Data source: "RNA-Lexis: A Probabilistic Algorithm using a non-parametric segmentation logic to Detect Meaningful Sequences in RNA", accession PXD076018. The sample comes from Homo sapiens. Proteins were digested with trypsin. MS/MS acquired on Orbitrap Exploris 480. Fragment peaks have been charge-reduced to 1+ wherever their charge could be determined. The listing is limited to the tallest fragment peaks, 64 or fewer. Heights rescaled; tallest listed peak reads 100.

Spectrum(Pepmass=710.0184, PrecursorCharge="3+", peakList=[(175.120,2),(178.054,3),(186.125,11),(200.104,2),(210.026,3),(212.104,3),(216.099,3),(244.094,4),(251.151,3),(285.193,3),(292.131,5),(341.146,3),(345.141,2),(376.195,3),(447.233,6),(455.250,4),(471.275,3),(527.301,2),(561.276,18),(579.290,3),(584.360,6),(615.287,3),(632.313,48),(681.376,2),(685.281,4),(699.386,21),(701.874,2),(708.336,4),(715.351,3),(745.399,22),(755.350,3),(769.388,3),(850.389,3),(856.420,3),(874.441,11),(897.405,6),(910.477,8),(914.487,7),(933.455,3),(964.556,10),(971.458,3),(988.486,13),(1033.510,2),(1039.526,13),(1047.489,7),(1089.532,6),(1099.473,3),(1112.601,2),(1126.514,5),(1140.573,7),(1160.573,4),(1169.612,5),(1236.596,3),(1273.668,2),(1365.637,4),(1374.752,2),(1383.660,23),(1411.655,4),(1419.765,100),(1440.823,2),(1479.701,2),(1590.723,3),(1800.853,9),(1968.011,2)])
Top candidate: (+57.02)-KVWLDPNETNEIANANSR (50%) or K(+57.02)VWLDPNETNEIANANSR (40%)
The doubt is over which residue is modified.
Assignments (first sequence): y6 = 632.313; b11 = 1383.660; y7 = 745.399; b5 = 699.386; y5 = 561.276; y9 = 988.486; b8 = 1039.526; b1 = 186.125; y8 = 874.441; b7 = 910.477; b9 = 1140.573; y10 = 1089.532; y4 = 447.233; b4 = 584.360; b11-H2O = 1365.637; y13-H2O = 1411.655; int. PNETNE = 685.281; int. NE = 244.094; int. PNE = 341.146; b10-H2O = 1236.596; y6-NH3 = 615.287; y3 = 376.195; int. PN = 212.104; b2 = 285.193; y9-NH3 = 971.458; b3 = 471.275; int. TN = 216.099; y1 = 175.120; b5-H2O = 681.376; int. NET = 345.141